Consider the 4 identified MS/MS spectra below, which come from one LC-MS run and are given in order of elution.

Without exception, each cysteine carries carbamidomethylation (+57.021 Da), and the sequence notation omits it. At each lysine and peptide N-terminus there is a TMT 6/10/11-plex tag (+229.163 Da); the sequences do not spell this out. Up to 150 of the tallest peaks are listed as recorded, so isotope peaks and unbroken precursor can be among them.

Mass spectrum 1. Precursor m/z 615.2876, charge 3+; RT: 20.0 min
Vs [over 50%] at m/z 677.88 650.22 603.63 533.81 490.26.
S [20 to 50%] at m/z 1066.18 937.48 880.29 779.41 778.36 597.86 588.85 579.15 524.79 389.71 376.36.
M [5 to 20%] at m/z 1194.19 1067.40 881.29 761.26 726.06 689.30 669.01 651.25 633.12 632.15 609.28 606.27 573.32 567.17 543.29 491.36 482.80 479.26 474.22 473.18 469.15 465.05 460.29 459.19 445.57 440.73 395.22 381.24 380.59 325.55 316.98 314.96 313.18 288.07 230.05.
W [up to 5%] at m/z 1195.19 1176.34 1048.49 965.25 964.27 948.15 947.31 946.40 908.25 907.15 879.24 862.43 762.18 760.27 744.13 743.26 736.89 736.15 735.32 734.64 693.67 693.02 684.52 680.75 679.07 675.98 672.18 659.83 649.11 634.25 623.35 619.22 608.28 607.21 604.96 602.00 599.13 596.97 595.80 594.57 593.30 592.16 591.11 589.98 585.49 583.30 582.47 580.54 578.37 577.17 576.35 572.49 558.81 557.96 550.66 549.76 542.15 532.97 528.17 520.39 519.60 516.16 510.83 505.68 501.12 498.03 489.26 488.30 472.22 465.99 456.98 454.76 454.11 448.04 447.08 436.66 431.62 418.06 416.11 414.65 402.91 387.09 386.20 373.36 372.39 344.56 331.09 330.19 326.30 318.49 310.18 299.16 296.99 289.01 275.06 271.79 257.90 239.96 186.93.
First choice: TQCCTGEQCNK (99%)
Fragment annotation:
m/z 325.55: y3(2+)
m/z 331.09: b1
m/z 376.36: y1
m/z 389.71: y4(2+)
m/z 440.73: b5(2+)
m/z 459.19: b2
m/z 460.29: b6-H2O(2+)
m/z 473.18: y2-NH3
m/z 474.22: y6-NH3(2+) or y6-H2O(2+)
m/z 482.80: y6(2+)
m/z 490.26: y2
m/z 491.36: y2+i
m/z 588.85: b8-H2O(2+)
m/z 597.86: b8(2+)
m/z 619.22: b3
m/z 650.22: y3
m/z 651.25: y3+i
m/z 669.01: b9-H2O(2+)
m/z 677.88: b9(2+)
m/z 761.26: b4-H2O or y4-NH3
m/z 778.36: y4
m/z 779.41: b4
m/z 880.29: b5
m/z 881.29: b5+i
m/z 937.48: b6
m/z 1066.18: b7

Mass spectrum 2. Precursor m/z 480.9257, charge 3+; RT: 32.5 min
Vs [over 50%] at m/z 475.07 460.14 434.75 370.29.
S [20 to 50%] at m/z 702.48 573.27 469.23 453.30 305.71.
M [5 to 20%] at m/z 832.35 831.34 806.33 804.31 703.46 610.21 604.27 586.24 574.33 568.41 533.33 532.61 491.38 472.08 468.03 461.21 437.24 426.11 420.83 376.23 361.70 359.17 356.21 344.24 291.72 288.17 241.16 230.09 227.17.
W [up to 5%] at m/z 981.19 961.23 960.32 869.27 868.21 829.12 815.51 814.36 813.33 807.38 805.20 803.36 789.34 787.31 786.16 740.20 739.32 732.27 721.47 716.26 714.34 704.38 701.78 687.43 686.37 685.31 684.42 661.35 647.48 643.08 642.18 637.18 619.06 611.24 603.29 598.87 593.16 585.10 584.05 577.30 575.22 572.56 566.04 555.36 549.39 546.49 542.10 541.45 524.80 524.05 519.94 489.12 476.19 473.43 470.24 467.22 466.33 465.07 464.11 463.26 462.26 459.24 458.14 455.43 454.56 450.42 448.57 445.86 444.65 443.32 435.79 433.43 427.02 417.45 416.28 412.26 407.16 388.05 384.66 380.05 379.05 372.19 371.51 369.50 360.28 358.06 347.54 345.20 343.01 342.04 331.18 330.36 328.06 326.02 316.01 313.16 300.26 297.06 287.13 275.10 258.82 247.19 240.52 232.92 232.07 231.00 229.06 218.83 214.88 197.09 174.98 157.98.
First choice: NHEEEITALR (99%)
Fragment annotation:
m/z 174.98: y1
m/z 241.16: b2(2+)
m/z 288.17: y2
m/z 305.71: b3(2+)
m/z 344.24: b1
m/z 359.17: y3
m/z 360.28: y3+i
m/z 370.29: b4(2+)
m/z 426.11: b5-NH3(2+) or b5-H2O(2+)
m/z 434.75: b5(2+)
m/z 453.30: a2
m/z 460.14: y4
m/z 461.21: y4+i
m/z 463.26: b2-H2O
m/z 472.08: y8-H2O(2+) or y8-NH3(2+)
m/z 475.07: parent-H2O(3+)
m/z 491.38: b6(2+)
m/z 573.27: y5
m/z 574.33: y5+i
m/z 610.21: b3
m/z 611.24: b3+i
m/z 702.48: y6
m/z 703.46: y6+i
m/z 831.34: y7
m/z 832.35: y7+i
m/z 868.21: b5
m/z 869.27: b5+i

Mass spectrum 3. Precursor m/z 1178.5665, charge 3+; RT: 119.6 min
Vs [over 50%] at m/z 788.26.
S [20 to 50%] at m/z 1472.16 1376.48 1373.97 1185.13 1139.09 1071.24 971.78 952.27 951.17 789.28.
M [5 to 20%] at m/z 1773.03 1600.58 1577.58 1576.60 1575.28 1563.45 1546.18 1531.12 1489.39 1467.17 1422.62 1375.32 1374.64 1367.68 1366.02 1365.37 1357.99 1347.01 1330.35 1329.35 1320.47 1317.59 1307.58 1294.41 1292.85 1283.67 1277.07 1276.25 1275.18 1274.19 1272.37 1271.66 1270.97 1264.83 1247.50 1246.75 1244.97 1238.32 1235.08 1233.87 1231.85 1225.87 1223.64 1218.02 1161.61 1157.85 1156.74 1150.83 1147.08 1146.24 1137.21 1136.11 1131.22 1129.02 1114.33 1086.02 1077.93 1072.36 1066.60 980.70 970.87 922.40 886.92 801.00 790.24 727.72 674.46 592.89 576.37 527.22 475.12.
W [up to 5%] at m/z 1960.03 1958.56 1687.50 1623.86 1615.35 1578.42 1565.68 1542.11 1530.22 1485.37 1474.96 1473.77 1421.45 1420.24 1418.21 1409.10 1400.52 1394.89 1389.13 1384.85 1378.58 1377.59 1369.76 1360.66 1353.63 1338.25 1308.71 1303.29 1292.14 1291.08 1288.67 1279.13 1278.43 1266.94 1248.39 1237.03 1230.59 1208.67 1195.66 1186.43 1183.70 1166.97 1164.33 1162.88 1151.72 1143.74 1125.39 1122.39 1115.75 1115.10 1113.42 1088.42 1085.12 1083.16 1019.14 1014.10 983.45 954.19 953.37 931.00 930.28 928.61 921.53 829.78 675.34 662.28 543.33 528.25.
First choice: SPIFGPQEVSSIEGDSVSITCYYPDTSVNR (99%)
Fragment annotation:
m/z 475.12: y4
m/z 527.22: b3
m/z 528.25: b3+i
m/z 576.37: y5
m/z 674.46: b4
m/z 675.34: b4+i
m/z 788.26: y7
m/z 789.28: y7+i
m/z 951.17: y8
m/z 970.87: b17-H2O(2+)
m/z 1114.33: y9
m/z 1274.19: y10
m/z 1373.97: b23(2+)
m/z 1375.32: y11

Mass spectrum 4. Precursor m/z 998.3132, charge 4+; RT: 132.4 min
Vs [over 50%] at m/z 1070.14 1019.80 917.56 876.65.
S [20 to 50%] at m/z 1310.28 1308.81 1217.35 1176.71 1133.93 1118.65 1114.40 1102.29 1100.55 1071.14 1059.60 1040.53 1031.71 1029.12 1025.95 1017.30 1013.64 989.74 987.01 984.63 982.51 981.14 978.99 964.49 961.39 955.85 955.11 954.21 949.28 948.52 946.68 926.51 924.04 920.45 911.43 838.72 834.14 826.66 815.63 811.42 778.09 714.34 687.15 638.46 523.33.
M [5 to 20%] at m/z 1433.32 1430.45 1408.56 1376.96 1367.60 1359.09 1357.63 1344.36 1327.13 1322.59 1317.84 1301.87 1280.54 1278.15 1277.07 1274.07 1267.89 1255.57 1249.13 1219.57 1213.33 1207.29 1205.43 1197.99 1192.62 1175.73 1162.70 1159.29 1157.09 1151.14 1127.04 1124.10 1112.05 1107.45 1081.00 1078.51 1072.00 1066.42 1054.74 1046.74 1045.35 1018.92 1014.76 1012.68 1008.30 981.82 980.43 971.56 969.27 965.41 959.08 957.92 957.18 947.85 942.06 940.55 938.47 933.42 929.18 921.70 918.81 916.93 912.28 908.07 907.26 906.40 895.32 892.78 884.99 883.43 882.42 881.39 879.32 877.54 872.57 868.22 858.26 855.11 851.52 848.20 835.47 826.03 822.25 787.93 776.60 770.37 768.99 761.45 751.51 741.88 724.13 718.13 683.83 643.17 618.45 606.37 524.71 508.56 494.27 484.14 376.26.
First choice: KEVLPQLVDAVTSAQTPDSLEAILDFLDFK (99%)
Fragment annotation:
m/z 376.26: y1
m/z 523.33: y2
m/z 638.46: y3
m/z 751.51: y4
m/z 815.63: b3
m/z 876.65: b12(2+)
m/z 955.85: b14(2+)
m/z 1013.64: y6
m/z 1014.76: y6+i
m/z 1019.80: b15(2+)
m/z 1025.95: b5
m/z 1070.14: b16(2+)

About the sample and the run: Species of origin: Mus musculus. Jejunal tissue lysed by bead-beating, trypsin digested, TMT 6-plex labelled, C18 nanoLC 120 min gradient, Orbitrap Fusion Lumos with MS2 and MS3 (SPS) acquisition. Digestion of the proteins employed trypsin. Instrument: Orbitrap Fusion Lumos; fragmentation: CID. Fragment tolerance: 0.5 m/z.